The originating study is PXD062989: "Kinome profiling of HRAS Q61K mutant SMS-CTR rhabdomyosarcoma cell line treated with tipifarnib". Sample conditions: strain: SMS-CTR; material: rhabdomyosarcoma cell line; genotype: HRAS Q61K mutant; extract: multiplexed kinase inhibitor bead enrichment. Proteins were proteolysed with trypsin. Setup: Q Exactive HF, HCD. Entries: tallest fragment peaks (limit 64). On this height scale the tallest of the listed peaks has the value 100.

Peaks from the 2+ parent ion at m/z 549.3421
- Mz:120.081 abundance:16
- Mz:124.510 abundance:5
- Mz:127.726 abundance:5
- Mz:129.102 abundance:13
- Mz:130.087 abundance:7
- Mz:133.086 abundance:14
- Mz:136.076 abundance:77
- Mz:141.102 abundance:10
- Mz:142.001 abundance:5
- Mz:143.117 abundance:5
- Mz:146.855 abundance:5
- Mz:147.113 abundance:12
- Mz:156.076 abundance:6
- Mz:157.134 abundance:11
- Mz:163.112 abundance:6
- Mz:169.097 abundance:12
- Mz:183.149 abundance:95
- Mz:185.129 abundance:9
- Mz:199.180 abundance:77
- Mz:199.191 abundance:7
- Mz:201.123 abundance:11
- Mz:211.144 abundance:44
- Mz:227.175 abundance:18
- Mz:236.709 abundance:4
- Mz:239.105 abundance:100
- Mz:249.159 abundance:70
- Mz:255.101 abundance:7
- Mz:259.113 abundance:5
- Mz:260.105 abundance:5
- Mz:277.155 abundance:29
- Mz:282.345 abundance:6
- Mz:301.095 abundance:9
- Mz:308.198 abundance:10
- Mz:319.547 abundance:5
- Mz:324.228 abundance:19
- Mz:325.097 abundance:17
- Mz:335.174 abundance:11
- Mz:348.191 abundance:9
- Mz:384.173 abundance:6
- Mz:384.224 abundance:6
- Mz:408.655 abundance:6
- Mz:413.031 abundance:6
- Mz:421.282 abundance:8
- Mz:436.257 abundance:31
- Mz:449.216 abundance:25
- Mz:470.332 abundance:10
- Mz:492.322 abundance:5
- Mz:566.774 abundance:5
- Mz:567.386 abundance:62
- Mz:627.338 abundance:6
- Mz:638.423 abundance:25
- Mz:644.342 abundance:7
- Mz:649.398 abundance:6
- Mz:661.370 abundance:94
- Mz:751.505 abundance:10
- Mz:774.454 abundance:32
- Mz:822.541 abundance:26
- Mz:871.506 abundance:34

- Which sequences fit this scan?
  LIPILVNGMK 99%

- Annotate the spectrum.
  y1-H2O	129.102
y1-NH3	130.087
y1	147.113
a2	199.180
b2	227.175
b3	324.228
y3	335.174
int(LVNG)	384.224
y8++	436.257
y4	449.216
y6-NH3	644.342
y6	661.370
y7	774.454
y8	871.506